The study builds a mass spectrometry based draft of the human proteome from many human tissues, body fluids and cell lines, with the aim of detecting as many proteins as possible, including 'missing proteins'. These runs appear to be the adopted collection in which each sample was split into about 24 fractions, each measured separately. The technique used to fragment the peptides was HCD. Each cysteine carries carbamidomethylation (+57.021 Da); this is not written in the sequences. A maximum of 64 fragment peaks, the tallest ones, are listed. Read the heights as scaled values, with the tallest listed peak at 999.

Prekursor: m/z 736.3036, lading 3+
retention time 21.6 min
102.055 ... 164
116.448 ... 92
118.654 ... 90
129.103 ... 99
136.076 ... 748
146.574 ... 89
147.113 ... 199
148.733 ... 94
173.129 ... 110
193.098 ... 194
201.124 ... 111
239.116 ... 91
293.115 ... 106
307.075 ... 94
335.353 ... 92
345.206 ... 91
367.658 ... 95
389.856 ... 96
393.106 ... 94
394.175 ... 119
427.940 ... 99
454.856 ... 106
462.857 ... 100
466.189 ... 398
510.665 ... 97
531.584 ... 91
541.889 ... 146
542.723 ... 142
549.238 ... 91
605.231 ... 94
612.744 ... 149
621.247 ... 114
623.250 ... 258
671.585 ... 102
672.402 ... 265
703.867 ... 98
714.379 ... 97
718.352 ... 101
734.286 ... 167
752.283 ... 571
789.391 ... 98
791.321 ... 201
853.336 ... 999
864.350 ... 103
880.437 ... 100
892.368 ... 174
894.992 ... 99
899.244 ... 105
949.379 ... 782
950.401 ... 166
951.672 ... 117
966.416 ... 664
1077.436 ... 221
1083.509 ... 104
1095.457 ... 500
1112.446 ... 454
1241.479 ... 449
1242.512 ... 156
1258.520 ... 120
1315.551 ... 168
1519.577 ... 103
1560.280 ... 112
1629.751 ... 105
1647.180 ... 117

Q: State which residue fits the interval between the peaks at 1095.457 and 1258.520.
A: The gap amounts to 163.063; the matching residue is tyrosine (Y) at residue mass 163.063.

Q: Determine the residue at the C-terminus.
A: K (lysine).

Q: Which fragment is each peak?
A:
y1 +K	147.113
y3 +SC	394.175
y5 +DN	623.250
y6 +E	752.283
y7 +T	853.336
y8 +L	966.416
y9 +E	1095.457
y10 +Y	1258.520
y11 +G	1315.551
b6	734.286
b7 +G	791.321
b8 +T	892.368
b9 +G	949.379
b10 +Y	1112.446
b11 +E	1241.479
b11++	621.247
y1-H2O	129.103
y5-H2O	605.231
y9-H2O	1077.436
b9-H2O++	466.189
b11-NH3++	612.744
int YE	293.115
imm E	102.055
imm Y	136.076

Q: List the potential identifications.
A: QRDSSCGTGYELTEDNSCK - confident

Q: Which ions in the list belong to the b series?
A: b6, b7, b8, b9, b10 and b11.

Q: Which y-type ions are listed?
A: y1, y3, y5, y6, y7, y8, y9, y10 and y11.

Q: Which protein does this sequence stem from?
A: Fibulin-1 (FBLN1, P23142), residues 243 to 261.